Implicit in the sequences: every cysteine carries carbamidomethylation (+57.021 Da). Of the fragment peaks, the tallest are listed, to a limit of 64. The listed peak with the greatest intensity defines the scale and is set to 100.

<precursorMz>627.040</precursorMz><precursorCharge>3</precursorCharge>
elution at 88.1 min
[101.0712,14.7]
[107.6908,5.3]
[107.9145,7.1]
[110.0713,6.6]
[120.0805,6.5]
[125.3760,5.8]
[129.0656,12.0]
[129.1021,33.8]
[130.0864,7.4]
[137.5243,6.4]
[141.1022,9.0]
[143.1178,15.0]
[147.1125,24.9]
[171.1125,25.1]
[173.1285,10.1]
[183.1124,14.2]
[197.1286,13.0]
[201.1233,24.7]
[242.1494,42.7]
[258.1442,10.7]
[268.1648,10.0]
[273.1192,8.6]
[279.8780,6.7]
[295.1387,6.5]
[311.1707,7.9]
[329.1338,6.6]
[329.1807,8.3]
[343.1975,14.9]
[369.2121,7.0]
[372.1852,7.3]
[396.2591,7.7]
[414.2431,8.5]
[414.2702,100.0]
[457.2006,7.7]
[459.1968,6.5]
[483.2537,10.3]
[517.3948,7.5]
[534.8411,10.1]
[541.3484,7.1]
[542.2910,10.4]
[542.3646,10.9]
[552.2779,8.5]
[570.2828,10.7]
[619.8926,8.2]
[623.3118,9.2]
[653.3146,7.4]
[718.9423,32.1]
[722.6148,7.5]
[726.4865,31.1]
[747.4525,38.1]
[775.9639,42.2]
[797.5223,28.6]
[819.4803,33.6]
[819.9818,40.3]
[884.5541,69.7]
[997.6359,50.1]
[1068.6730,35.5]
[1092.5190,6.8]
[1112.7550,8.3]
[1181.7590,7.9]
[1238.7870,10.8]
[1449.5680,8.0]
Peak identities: 414.2702 y4, 884.5541 y9, 997.6359 y10, 242.1494 b3, 775.9639 y17++, 819.9818 y18++ 13C, 747.4525 y16++, 1068.6730 y11, 129.1021 y1-H2O, 819.4803 y18++, 718.9423 y15++, 726.4865 y7, 797.5223 y8, 171.1125 int. GL, 147.1125 y1, 201.1233 int. LS, 143.1178 int. GL-CO, 343.1975 int. TGLA, 101.0712 a2, 183.1124 int. LS-H2O, 129.0656 b2, 542.3646 y5, 1238.7870 y13, 258.1442 int. GLS, 534.8411 y11++, 173.1285 int. LS-CO, 268.1648 int. PAV, 623.3118 b8-H2O, 329.1807 b4, 619.8926 y13++, 1181.7590 y12, 311.1707 b4-H2O, 396.2591 y4-H2O, 130.0864 y1-NH3, 369.2121 int. PTGL
What it could be:
1) AGLSGGPTGLAISAALKPAVK	high, 99%
Elemental formula: C84H147N23O25 | Cleavages seen: 15 of 20 | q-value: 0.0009 | Protein: Timeless circadian regulator (APOF, F7B504) | Protein's organism: Equus caballus | Precursor neutral mass: 1878.098 Da | Termini: one end was not made by the enzyme | Residues the ladder does not order: A1-G2, P7-T8, A15-L16, P18-V20

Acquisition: The sample was obtained from Equus caballus. Sample details: material: pregnant mare serum gonadotropin product; product: company D. Proteins were cut into peptides with trypsin. The instrument used was Q Exactive.